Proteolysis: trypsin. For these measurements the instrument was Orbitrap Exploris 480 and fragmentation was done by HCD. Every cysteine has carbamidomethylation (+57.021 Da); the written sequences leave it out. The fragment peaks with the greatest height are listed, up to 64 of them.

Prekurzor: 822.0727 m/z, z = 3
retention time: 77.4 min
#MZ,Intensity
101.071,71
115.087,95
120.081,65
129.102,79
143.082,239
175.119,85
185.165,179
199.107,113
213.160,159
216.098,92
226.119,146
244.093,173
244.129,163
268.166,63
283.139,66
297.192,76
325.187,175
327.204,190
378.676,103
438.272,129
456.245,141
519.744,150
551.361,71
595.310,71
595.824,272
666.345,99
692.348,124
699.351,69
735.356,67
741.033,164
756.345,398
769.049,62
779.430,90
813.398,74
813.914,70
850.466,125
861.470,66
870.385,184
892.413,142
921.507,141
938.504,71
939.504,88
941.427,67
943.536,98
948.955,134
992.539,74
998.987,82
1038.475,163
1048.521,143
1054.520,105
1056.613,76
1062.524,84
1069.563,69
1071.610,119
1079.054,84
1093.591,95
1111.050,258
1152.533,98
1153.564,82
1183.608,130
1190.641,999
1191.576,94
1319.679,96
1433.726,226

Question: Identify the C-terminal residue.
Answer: R (arginine).

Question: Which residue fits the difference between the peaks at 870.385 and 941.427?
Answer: Peak-to-peak difference 71.042; matches alanine (A), residue mass 71.037.

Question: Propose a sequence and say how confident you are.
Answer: AATPGAVILQQFDNPANPAM(+15.99)HER, 99%

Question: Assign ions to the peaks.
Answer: y6 756.345, y20(2+) 1111.050, b2 143.082, y7 870.385, PGAV internal 325.187, y20(3+) 741.033, y9 1038.475, b3 244.129, y9(2+) 519.744, b3-H2O 226.119, y15(2+) 892.413, y16(2+) 948.955, PGAVI internal 438.272, y6-CH4SO 692.348, y6(2+) 378.676, y10 1152.533, a2 115.087, y1 175.119, y19(2+) 1062.524, immonium Q 101.071, y8 941.427, NPA internal 283.139, immonium F 120.081